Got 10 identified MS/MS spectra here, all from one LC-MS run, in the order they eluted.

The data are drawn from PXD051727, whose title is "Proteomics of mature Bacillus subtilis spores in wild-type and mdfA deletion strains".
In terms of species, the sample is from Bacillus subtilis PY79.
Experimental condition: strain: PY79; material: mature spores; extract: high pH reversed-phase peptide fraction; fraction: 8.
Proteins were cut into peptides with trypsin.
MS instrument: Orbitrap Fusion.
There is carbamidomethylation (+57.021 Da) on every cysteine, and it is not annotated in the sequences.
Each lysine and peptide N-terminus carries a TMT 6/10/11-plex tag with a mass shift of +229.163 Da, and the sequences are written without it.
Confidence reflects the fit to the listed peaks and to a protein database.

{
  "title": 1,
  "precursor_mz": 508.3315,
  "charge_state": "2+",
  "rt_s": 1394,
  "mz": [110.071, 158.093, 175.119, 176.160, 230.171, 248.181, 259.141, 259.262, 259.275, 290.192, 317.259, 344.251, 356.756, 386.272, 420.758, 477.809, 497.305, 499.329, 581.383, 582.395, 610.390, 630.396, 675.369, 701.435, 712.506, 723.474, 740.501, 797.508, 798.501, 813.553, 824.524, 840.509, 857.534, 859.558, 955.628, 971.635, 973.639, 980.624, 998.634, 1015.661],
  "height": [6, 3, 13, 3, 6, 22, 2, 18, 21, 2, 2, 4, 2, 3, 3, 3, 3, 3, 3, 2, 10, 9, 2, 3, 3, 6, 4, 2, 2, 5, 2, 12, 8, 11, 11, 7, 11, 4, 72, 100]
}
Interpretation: RAGLLTR
Assignment confidence: 90%
Not ruled out: none close
Precursor mass error: -1.6 ppm
Intensity explained: 41%
What each peak is:
158.093 y1-17
175.119 y1
230.171 intact tag
259.141 y2-17
386.272 b1
497.305 b3-17
499.329 prec-18^2+
610.390 b4-17
630.396 y6
712.506 a5
723.474 b5-17
740.501 b5
824.524 b6-17
1015.661 prec

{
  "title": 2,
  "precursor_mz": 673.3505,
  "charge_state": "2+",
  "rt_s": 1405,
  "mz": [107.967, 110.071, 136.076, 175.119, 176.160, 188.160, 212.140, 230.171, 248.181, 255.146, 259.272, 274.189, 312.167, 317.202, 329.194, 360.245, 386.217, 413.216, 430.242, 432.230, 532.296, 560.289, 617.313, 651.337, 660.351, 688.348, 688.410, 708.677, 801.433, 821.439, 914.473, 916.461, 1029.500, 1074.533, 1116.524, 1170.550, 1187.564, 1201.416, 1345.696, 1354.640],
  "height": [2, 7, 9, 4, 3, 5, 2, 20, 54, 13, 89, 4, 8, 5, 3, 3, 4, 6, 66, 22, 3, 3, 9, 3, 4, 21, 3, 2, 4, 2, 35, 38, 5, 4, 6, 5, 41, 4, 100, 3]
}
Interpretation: SDGAGAIDTGPR
Assignment confidence: 99%
Not ruled out: none close
Precursor mass error: +2.1 ppm
Intensity explained: 60%
What each peak is:
175.119 y1
230.171 intact tag
255.146 y2-17
312.167 y3-17
317.202 b1
329.194 y3
413.216 y4-17
430.242 y4
432.230 b2
532.296 a4
560.289 b4
617.313 b5
660.351 a6
688.348 b6
801.433 b7
914.473 y10
916.461 b8
1029.500 y11
1074.533 b10
1345.696 prec

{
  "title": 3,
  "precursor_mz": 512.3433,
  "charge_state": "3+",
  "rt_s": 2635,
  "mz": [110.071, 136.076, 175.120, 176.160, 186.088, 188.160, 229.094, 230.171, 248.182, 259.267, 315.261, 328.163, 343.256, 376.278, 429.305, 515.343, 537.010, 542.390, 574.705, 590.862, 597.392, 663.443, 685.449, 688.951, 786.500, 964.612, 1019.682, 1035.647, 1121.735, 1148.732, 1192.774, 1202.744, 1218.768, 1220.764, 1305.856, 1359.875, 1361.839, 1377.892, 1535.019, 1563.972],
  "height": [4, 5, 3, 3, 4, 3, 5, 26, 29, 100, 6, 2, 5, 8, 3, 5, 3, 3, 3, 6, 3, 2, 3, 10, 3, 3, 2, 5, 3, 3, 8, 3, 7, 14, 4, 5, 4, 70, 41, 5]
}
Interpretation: LATSLSKK
Assignment confidence: 90%
Not ruled out: none close
Precursor mass error: +1.2 ppm
Intensity explained: 24%
What each peak is:
230.171 intact tag
315.261 a1
343.256 b1
376.278 y1
515.343 b3
1121.735 y6
1192.774 y7
1535.019 prec

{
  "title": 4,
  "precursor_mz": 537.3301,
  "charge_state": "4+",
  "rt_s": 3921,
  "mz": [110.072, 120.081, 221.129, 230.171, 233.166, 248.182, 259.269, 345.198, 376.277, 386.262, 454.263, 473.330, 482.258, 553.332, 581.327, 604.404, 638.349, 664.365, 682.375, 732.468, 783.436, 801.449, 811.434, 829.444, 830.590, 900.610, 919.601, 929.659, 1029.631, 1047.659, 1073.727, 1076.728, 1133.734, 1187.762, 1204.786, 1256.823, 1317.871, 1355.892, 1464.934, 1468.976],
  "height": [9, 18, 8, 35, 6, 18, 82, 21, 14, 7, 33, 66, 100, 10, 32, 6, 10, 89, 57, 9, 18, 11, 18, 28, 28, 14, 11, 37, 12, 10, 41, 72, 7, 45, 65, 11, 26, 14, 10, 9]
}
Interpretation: DHVTFIQFVKPK
Assignment confidence: 99%
Not ruled out: none close
Precursor mass error: -0.3 ppm
Intensity explained: 75%
What each peak is:
110.072 imm H
120.081 imm F
230.171 intact tag
345.198 b1
376.277 y1
454.263 a2
473.330 y2
482.258 b2
553.332 a3
581.327 b3
604.404 internal-FVK
664.365 b4-18
682.375 b4
732.468 internal-QFVK
801.449 a5
811.434 b5-18
829.444 b5
830.590 y3
929.659 y4
1076.728 y5
1187.762 y6-17
1204.786 y6
1317.871 y7
1464.934 y8

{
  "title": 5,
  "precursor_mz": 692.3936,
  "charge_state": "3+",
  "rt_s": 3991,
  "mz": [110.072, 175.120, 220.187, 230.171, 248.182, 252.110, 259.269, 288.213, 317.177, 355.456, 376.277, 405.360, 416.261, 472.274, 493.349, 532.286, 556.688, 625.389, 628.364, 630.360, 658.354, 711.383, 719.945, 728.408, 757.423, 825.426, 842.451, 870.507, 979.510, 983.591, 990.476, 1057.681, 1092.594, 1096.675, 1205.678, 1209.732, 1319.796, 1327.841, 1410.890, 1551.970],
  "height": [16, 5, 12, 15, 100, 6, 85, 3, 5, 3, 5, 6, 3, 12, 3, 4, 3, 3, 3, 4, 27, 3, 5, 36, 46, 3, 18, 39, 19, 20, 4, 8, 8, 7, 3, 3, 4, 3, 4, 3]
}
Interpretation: NQWVIIIHNPVQTQR
Assignment confidence: 99%
Not ruled out: none close
Precursor mass error: -2.4 ppm
Intensity explained: 52%
What each peak is:
110.072 imm H
175.120 y1
230.171 intact tag
252.110 internal-HN
472.274 b2
532.286 y4
630.360 a3
658.354 b3
711.383 y6-17
728.408 y6
757.423 b4
825.426 y7-17
842.451 y7
870.507 b5
979.510 y8
983.591 b6
1092.594 y9
1096.675 b7
1205.678 y10

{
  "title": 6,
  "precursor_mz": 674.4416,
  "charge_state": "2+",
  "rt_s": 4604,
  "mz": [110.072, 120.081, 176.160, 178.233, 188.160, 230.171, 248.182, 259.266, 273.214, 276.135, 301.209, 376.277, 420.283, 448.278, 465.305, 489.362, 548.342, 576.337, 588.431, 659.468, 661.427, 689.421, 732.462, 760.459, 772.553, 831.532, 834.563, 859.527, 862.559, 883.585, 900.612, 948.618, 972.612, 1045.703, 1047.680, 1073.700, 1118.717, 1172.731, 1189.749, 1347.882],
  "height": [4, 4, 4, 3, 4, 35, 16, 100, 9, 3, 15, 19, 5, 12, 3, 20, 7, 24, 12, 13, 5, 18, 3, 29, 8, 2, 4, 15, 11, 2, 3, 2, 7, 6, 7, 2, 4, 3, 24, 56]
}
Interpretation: AFQLAVLK
Assignment confidence: 99%
Not ruled out: none close
Precursor mass error: -0.4 ppm
Intensity explained: 63%
What each peak is:
120.081 imm F
230.171 intact tag
273.214 a1
276.135 internal-FQ
301.209 b1
376.277 y1
420.283 a2
448.278 b2
489.362 y2
548.342 a3
576.337 b3
588.431 y3
659.468 y4
661.427 a4
689.421 b4
732.462 a5
760.459 b5
772.553 y5
831.532 a6
859.527 b6
883.585 y6-17
900.612 y6
972.612 b7
1047.680 y7
1347.882 prec

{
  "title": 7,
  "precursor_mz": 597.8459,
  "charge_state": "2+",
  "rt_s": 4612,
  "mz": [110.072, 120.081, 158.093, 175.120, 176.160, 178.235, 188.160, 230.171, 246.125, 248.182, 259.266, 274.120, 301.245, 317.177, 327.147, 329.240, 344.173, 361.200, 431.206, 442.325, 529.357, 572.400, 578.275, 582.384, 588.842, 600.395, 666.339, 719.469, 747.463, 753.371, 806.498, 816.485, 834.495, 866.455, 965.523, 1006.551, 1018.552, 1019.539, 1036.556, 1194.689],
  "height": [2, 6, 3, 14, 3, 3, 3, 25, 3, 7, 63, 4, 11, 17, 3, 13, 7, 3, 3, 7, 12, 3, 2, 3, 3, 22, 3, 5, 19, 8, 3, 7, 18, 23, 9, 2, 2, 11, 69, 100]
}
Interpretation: VLSAFSWR
Assignment confidence: 99%
Not ruled out: none close
Precursor mass error: +1.1 ppm
Intensity explained: 62%
What each peak is:
120.081 imm F
158.093 y1-17
175.120 y1
230.171 intact tag
301.245 a1
329.240 b1
344.173 y2-17
361.200 y2
431.206 y3-17
442.325 b2
529.357 b3
572.400 a4
578.275 y4-17
582.384 b4-18
588.842 prec-18^2+
600.395 b4
666.339 y5
719.469 a5
747.463 b5
753.371 y6
806.498 a6
816.485 b6-18
834.495 b6
866.455 y7
1194.689 prec

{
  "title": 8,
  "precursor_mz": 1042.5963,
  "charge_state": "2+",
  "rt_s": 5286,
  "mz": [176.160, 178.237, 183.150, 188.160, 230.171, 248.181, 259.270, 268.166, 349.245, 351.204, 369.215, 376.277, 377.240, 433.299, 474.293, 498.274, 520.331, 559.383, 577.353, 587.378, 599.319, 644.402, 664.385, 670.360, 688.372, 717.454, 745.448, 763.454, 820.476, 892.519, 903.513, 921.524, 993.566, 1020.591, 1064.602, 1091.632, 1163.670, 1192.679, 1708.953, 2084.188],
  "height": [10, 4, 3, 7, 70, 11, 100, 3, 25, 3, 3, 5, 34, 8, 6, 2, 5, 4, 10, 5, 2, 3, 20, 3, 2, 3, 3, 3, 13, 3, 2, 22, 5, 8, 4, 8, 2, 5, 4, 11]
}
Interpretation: FPLGTFTAVTGVSGSGK
Assignment confidence: 99%
Not ruled out: none close
Precursor mass error: +2.9 ppm
Intensity explained: 66%
What each peak is:
230.171 intact tag
268.166 internal-PLG
349.245 a1
369.215 internal-PLGT
376.277 y1
377.240 b1
433.299 y2
474.293 b2
520.331 y3
559.383 a3
577.353 y4
587.378 b3
644.402 b4
664.385 y5
717.454 a5
745.448 b5
763.454 y6
820.476 y7
892.519 b6
903.513 y8-18
921.524 y8
993.566 b7
1020.591 y9
1064.602 b8
1091.632 y10
1163.670 b9
1192.679 y11
2084.188 prec

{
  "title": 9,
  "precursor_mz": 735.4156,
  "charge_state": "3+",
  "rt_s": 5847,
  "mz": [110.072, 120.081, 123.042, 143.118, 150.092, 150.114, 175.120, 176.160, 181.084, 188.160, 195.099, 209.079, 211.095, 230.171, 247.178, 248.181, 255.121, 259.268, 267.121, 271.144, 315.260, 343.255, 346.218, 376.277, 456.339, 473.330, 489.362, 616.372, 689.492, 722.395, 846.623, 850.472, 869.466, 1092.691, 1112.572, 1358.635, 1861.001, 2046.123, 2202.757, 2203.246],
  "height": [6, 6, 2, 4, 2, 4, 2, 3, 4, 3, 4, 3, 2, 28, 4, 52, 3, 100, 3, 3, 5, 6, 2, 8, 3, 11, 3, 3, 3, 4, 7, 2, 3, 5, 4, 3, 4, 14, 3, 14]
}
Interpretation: LLCFSFDMDKLK
Assignment confidence: 99%
Not ruled out: none close
Precursor mass error: -4.7 ppm
Intensity explained: 24%
What each peak is:
120.081 imm F
230.171 intact tag
315.260 a1
343.255 b1
376.277 y1
456.339 b2
489.362 y2
616.372 b3
846.623 y3
850.472 b5
1092.691 y5
1112.572 b7
1358.635 b9

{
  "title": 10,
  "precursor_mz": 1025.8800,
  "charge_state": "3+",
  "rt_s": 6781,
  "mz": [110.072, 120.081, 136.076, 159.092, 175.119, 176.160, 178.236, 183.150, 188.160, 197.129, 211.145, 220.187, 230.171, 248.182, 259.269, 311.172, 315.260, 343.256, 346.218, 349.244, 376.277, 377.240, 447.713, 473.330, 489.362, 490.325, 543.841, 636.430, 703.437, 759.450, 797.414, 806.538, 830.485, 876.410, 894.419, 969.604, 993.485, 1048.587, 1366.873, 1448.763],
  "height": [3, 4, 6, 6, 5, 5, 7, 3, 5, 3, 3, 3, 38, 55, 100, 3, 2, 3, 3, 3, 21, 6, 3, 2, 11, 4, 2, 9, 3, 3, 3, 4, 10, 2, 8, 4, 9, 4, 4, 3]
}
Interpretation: STM(ox)NSQVTSLLNAWAQEYGIFLK
Assignment confidence: 90%
Not ruled out: none close
Precursor mass error: +0.9 ppm
Intensity explained: 33%
What each peak is:
120.081 imm F
136.076 imm Y
159.092 imm W
230.171 intact tag
376.277 y1
489.362 y2
636.430 y3
806.538 y5
876.410 b6-18
894.419 b6
969.604 y6
993.485 b7